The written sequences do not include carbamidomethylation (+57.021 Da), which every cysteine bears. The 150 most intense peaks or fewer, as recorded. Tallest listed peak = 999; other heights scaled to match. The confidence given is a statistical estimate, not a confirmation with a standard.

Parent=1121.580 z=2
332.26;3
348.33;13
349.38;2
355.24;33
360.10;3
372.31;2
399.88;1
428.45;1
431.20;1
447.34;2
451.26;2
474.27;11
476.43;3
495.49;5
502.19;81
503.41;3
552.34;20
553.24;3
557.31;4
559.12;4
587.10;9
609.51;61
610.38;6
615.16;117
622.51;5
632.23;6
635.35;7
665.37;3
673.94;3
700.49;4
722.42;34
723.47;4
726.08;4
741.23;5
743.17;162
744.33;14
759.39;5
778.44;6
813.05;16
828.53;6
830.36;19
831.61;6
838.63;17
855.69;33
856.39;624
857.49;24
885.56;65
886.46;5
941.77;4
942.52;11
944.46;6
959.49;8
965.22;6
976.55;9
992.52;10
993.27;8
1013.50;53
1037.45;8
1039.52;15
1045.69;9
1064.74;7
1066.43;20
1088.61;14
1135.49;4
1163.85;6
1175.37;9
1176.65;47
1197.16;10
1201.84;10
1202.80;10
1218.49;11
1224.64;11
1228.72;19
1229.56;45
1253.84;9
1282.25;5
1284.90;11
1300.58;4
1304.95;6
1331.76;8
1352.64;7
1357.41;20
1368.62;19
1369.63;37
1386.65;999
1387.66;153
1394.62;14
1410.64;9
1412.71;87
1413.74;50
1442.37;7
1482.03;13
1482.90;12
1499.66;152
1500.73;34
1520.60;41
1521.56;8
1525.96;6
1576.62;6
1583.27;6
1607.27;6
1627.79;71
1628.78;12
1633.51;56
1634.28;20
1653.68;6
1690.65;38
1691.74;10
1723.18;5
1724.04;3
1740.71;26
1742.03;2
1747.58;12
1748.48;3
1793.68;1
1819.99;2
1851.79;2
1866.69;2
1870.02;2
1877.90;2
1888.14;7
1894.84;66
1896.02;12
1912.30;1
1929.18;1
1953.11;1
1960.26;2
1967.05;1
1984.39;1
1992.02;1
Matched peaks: 355.24 b4, 502.19 b5, 552.34 y5, 553.24 y5 13C, 615.16 b6, 722.42 y7, 723.47 y7 13C, 743.17 b7, 744.33 b7 13C, 856.39 b8, 857.49 b8 13C, 885.56 y8, 886.46 y8 13C, 1013.50 y9, 1176.65 y10, 1229.56 b11, 1357.41 b12, 1369.63 y12-17, 1386.65 y12, 1387.66 y12 13C, 1499.66 y13, 1500.73 y13 13C, 1520.60 b13, 1521.56 b13 13C, 1627.79 y14, 1628.78 y14 13C, 1690.65 b15, 1691.74 b15 13C, 1740.71 y15, 1894.84 b17, 1896.02 b17 13C
Proposed sequence: [Delta:H(2)C(2)]-AAADFLQIPLYQYLGGFNSK, strong
Modified residues: an acetaldehyde adduct on the N-terminus | Calculated mass: 2241.1470 Da | Measured neutral mass: 2241.145 Da | Residues whose order the peaks leave open: A1-D4, P9-L10, L14-G15, G16-F17, N18-K20

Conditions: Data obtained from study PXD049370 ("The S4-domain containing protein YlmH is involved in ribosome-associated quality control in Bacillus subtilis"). The sample comes from Bacillus subtilis subsp. subtilis str. 168. Conditions of this sample: strain: 168; material: cells; medium: LB; extract: anti-FLAG affinity pull-down, in-gel tryptic digest. For digestion, trypsin was used. Spectrometer: Q Exactive Plus. Expect fragment mass errors of up to 0.5 m/z.